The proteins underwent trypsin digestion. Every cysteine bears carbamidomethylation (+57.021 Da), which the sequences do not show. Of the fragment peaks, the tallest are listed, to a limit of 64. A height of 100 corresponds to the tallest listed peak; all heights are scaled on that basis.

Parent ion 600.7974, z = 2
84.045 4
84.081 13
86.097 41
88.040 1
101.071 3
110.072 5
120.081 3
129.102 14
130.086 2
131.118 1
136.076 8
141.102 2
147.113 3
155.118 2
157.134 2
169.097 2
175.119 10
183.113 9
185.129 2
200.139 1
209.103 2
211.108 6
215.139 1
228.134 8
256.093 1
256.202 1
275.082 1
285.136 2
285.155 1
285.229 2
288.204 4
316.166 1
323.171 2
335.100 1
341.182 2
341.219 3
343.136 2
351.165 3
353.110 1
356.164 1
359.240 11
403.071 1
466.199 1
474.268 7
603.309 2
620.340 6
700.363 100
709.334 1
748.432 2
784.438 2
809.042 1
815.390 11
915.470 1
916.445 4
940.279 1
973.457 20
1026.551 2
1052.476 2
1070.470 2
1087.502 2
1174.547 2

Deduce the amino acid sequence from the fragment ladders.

At charge 2+, a precursor m/z of 600.7974 gives a neutral mass of 1199.580 Da.

y fragments, read from the C-terminus, starting with one water and one proton (19.018):
y1 175.119: +156.101 = R
y2 288.204: +113.085 = L/I
y3 359.240: +71.036 = A
y4 474.268: +115.028 = D
y5 603.309: +129.041 = E
y6 700.363: +97.054 = P
y7 815.390: +115.027 = D
y8 916.445: +101.055 = T
y9 973.457: +57.012 = G
y10 1087.502: +114.045 = N
From: last y ion; to: whole peptide (MH+); difference: 113.09 = L/I

The b-ion series, read from the N-terminus, with a start of 1.007 (one proton):
b2 228.134: +227.127 = a mass that would fit A + R, or L/I + N, or Q + V
b3 285.155: +57.021 = G

We match the spectrum to LNGTDPEDALR, calculated mass 1199.578 Da. The steps do not tell L from I, so the letters chosen there are not shown by the ladders.

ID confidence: 99%
Peak identities: 84.05: E-H2O immonium, 86.10: L/I immonium, 88.04: D immonium, 157.13: int. AL-CO, 175.12: y1+, 185.13: int. AL, 200.14: a2+, 211.11: b2-NH3+, 228.13: b2+, 285.16: b3+, 288.20: y2+, 359.24: y3+, 474.27: y4+, 603.31: y5+, 700.36: y6+, 815.39: y7+, 916.45: y8+, 973.46: y9+, 1070.47: y10-NH3+, 1087.50: y10+